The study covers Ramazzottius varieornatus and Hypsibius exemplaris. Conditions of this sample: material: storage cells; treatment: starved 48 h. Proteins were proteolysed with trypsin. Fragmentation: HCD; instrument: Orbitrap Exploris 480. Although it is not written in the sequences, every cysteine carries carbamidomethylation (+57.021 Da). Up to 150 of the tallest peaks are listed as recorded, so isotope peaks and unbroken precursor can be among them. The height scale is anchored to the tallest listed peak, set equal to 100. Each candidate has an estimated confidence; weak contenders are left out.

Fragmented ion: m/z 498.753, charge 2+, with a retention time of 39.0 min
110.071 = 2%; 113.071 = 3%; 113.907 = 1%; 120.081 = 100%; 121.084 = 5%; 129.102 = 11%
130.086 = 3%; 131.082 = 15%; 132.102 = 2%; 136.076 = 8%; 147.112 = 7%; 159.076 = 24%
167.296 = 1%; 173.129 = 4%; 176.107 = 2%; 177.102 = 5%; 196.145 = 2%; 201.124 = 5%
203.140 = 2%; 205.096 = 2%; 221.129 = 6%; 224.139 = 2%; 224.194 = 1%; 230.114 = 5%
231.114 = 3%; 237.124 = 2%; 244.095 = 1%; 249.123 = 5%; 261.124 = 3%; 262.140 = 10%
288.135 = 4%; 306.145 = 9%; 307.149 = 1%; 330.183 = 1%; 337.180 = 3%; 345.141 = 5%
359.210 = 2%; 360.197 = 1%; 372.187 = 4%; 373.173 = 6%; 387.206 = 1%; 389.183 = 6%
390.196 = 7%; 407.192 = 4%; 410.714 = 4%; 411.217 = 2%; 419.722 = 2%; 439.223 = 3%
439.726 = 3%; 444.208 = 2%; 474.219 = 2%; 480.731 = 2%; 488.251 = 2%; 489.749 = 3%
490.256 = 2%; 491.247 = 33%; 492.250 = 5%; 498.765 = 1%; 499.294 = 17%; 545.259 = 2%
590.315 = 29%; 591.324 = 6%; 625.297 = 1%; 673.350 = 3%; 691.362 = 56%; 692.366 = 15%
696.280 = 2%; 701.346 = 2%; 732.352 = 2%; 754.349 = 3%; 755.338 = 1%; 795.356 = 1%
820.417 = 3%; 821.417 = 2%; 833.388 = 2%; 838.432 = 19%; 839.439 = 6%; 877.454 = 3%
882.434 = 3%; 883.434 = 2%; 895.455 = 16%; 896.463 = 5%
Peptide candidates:
#1 TGFTVTQDK (0.99)
Modified residues: none
Formula: C43H69N11O16
Explained intensity: 85%
Backbone bonds with an ion: 8 of 8
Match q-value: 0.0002
Residues the ladder does not order: none
Peak annotations: 120.081 imm. F | 121.084 imm. F iso1 | 129.102 y1-H2O | 130.086 y1-NH3 | 131.082 a2 | 147.112 y1 | 159.076 b2 | 173.129 int(TV-CO) | 177.102 int(GF-CO) | 201.124 int(TV) | 205.096 int(GF) | 221.129 int(FT-CO) | 230.114 int(TQ) | 231.114 int(FT-H2O) | 237.124 y4-H2O++ | 244.095 int(QD) | 249.123 int(FT) | 262.140 y2 | 288.135 b3-H2O | 306.145 b3 | 307.149 b3 iso1 | 337.180 y6-H2O++ | 345.141 int(TQD) | 372.187 y3-H2O | 373.173 y3-NH3 | 389.183 b4-H2O | 390.196 y3 | 407.192 b4 | 410.714 y7-H2O++ | 411.217 y7-H2O++ iso1 | 419.722 y7++ | 439.223 y8-H2O++ | 439.726 y8-H2O++ iso1 | 444.208 int(VTQD) | 474.219 y4-NH3 | 488.251 b5-H2O | 489.749 parent-H2O++ | 491.247 y4 | 492.250 y4 iso1 | 590.315 y5 | 591.324 y5 iso1 | 673.350 y6-H2O | 691.362 y6 | 692.366 y6 iso1 | 820.417 y7-H2O | 821.417 y7-H2O iso1 | 838.432 y7 | 839.439 y7 iso1 | 895.455 y8 | 896.463 y8 iso1